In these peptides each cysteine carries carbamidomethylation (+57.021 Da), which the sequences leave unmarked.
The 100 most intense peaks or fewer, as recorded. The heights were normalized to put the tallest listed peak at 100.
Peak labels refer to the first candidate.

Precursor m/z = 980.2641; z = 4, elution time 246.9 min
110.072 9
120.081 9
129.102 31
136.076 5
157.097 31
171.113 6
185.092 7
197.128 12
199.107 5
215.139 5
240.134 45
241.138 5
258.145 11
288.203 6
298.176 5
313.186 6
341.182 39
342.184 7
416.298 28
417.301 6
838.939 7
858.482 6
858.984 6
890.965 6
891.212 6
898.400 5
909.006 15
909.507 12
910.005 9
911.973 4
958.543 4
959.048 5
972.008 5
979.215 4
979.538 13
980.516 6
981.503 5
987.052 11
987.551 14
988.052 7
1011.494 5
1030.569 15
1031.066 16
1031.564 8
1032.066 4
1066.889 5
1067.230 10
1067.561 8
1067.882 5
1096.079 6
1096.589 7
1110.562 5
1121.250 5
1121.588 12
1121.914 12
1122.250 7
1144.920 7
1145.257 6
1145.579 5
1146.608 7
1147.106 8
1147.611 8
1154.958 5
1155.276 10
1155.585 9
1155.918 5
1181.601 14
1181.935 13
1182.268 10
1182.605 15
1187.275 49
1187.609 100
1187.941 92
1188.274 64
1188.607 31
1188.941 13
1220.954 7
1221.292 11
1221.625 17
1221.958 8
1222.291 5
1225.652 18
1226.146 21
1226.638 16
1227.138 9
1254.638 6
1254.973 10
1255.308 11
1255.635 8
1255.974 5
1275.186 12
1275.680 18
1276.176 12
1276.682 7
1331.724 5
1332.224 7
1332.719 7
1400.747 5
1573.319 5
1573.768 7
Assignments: 416.298 y3, 858.482 y15++, 909.006 y16++, 958.543 y17++, 987.052 y18++, 1030.569 y19++, 1096.079 y20++, 1146.608 y21++, 1225.652 y23++, 1275.186 y24++, 1331.724 y25++, 1066.889 y30+++, 1121.250 y31+++, 1187.275 y33+++, 1220.954 y34+++, 1254.638 y35+++, 157.097 b1, 258.145 b2, 240.134 b2-H2O, 341.182 b3-H2O, 129.102 a1, 171.113 int TP-CO, 199.107 int TP, 110.072 H immonium, 120.081 F immonium, 136.076 Y immonium, 241.138 b2-H2O isotope, 342.184 b3-H2O isotope, 417.301 y3 isotope, 858.984 y15++ isotope, 909.507 y16++ isotope, 910.005 y16++ 2nd isotope, 959.048 y17++ isotope, 987.551 y18++ isotope, 988.052 y18++ 2nd isotope, 1031.066 y19++ isotope, 1031.564 y19++ 2nd isotope, 1032.066 y19++ 3rd isotope, 1067.230 y30+++ isotope, 1067.561 y30+++ 2nd isotope, 1096.589 y20++ isotope, 1121.588 y31+++ isotope, 1121.914 y31+++ 2nd isotope, 1122.250 y31+++ 3rd isotope, 1147.106 y21++ isotope, 1147.611 y21++ 2nd isotope, 1187.609 y33+++ isotope, 1187.941 y33+++ 2nd isotope, 1188.274 y33+++ 3rd isotope, 1221.292 y34+++ isotope, 1221.625 y34+++ 2nd isotope, 1221.958 y34+++ 3rd isotope, 1226.146 y23++ isotope, 1226.638 y23++ 2nd isotope, 1227.138 y23++ 3rd isotope, 1254.973 y35+++ isotope, 1255.308 y35+++ 2nd isotope, 1255.635 y35+++ 3rd isotope, 1275.680 y24++ isotope, 1276.176 y24++ 2nd isotope, 1276.682 y24++ 3rd isotope, 1332.224 y25++ isotope, 1332.719 y25++ 2nd isotope
Best hit: [Carbamyl]-LTTPTYGDLNHLVSATMSGVTTSLRFPGQLNADLRK [very strong, 99%]
Precursor error: +4.3 ppm
Explained intensity: 77%
Cleavages seen: 16 of 35
Protein: Tubulin beta-6 chain (TUBB6, Q9BUF5)
Location: 217-252
Observed mass: 3917.027 Da
Order not shown by the fragments: P4-T5, G7-H11, S14-A15, T22-D33, L34-K36

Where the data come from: The biological material was derived from Homo sapiens. Recorded for this sample: material: cell line; strain: SNU119. Digest: trypsin. Fragmented using HCD.